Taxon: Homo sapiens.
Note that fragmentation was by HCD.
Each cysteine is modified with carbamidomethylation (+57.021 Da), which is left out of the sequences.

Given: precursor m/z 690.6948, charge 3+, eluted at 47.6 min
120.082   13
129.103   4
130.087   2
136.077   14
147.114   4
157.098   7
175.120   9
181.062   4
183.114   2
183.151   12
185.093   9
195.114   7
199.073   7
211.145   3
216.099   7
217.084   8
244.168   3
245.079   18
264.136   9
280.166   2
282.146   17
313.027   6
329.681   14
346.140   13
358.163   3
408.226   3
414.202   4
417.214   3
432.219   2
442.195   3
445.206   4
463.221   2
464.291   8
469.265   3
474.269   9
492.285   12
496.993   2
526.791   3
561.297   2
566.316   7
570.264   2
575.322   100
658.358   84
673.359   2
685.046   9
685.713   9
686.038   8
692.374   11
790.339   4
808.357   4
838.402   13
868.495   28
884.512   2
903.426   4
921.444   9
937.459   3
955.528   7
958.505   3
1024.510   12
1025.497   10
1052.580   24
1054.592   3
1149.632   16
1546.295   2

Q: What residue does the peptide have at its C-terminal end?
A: Arginine, i.e. R.

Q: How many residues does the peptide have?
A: It contains 20 residues.

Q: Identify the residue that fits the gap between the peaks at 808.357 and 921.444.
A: The two peaks differ by 113.087; this matches leucine or isoleucine (L/I), residue mass 113.084.

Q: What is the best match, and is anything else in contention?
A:
- Q(deam)SFVSSNGLPPSPIPSPTTR: 95%

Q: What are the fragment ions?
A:
mz,ion
120.08,imm(F)
157.10,int. PS-CO
175.12,y1
183.15,int. LP-CO
185.09,int. PS
195.11,int. PP
199.07,b2-H2O
211.15,int. LP
217.08,b2
264.14,int. PPS-H2O
282.15,int. PPS
329.68,y6++
346.14,b3-H2O
445.21,b4-H2O
463.22,b4
469.27,y9-H2O++
474.27,y4
492.29,int. PPSPI
526.79,y10++
561.30,y5
566.32,y11-H2O++
575.32,y11++
658.36,y6
790.34,b8-H2O
808.36,b8
868.50,y8
903.43,b9-H2O
921.44,b9
955.53,y9
1052.58,y10
1149.63,y11

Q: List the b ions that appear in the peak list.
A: b2, b4, b8 and b9.